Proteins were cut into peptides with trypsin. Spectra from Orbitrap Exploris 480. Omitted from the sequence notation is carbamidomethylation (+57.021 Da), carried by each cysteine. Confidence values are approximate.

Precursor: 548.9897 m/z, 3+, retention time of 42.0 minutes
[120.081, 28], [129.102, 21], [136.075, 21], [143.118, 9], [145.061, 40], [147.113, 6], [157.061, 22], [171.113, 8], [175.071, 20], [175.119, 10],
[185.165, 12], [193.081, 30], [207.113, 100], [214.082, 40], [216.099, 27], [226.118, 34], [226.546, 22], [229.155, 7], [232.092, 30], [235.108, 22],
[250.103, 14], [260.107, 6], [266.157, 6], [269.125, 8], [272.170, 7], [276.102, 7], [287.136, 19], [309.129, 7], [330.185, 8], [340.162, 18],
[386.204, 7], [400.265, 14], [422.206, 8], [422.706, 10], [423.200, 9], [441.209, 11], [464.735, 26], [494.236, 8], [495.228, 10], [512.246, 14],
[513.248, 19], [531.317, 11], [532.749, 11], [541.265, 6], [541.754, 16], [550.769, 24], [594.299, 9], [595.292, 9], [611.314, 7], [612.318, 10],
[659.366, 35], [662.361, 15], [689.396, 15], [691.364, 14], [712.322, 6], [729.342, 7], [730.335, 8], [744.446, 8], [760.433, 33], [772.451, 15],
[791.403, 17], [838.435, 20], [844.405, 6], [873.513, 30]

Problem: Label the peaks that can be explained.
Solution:
mz,ion
147.11,y1 +K
531.32,y4 +RVE
689.40,y6 +TG
760.43,y7 +A
873.51,y8 +I
266.16,b4++
659.37,b5 +Q
330.19,b5++
772.45,b6 +I
129.10,y1-H2O
120.08,immonium F

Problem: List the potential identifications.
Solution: RFINQIIATGRVEK
ID confidence: 99%

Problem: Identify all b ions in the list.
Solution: b4, b5 and b6.

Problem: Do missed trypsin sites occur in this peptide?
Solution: Cleavage was missed after R1 and R11, for a total of 2.

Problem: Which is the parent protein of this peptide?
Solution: Periplasmic serine protease, Do/DeqQ family (Ferpe_1289, H9UCX6), residues 246 to 259.

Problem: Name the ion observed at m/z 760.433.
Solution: mz=760.433; ion=y7; description=the last 7 residues (ATGRVEK), charge 1+